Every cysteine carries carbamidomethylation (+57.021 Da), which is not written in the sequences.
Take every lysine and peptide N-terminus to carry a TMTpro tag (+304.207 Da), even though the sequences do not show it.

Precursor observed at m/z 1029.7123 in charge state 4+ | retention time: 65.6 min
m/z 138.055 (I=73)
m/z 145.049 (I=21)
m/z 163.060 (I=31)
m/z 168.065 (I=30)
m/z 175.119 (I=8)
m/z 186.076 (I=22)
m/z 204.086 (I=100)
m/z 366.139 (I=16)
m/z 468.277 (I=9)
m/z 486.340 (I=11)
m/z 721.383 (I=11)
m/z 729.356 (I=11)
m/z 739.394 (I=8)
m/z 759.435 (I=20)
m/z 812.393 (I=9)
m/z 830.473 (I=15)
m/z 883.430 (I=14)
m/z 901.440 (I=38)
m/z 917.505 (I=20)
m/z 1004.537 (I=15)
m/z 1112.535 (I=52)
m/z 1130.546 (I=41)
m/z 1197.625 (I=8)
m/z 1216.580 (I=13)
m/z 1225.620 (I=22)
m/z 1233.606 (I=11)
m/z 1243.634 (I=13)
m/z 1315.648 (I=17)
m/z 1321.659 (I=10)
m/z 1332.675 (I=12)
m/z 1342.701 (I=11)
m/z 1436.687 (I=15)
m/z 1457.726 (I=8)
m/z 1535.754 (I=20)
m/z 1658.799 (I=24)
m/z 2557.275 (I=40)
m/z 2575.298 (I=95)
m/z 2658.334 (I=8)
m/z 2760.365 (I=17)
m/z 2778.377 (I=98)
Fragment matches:
m/z 175.119: y1 +R
m/z 486.340: y4 +LVV
m/z 759.435: y7 +SAD
m/z 830.473: y8 +A
m/z 917.505: y9 +S
m/z 1004.537: y10 +S
m/z 1233.606: y12 +DN
m/z 1332.675: y13 +V
m/z 468.277: b1 +Y
m/z 729.356: b3 +TC
m/z 901.440: b5 +TA
m/z 1130.546: b7 +QT
m/z 1243.634: b8 +I
m/z 1342.701: b9 +V
m/z 1457.726: b10 +D
m/z 1658.799: b12 +NS
m/z 1216.580: y12-NH3
m/z 1315.648: y13-NH3
m/z 812.393: b4-H2O
m/z 883.430: b5-H2O
m/z 1112.535: b7-H2O
m/z 1225.620: b8-H2O
m/z 138.055: HexNAc fragment
m/z 168.065: HexNAc-2H2O
m/z 186.076: HexNAc-H2O
m/z 204.086: HexNAc
m/z 366.139: HexHexNAc
m/z 2575.298: Y0
m/z 2778.377: Y1
Putative IDs:
1. YTCTAQTIVDN(HexNAc2Hex7)SSASADLVVR (90%)
Modifications: an N-glycan of composition HexNAc2Hex7 on N11 | Formula: C160[13C]7H276N30[15N]2O84S | Calculated mass: 4114.8205 Da | Mass error: -0.1 ppm | Explained intensity: 81% | Bond coverage: 13 of 20 | From protein: Contactin-1 (Cntn1, Q63198) | Location: 583-603 | Order not shown by the fragments: T2-C3, T4-A5, Q6-T7, S15-D17, L18-V20

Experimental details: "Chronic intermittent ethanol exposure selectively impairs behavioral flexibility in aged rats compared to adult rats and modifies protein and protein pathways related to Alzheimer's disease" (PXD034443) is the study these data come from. In terms of species, the sample is from Rattus norvegicus. Recorded for this sample: material: hippocampus; time: young adult (8 weeks old at start); tmt mix: ethanol gavage and water gavage rats; fraction: 17. The protease used was trypsin. The mass spectrometer used for acquisition was Q Exactive HF.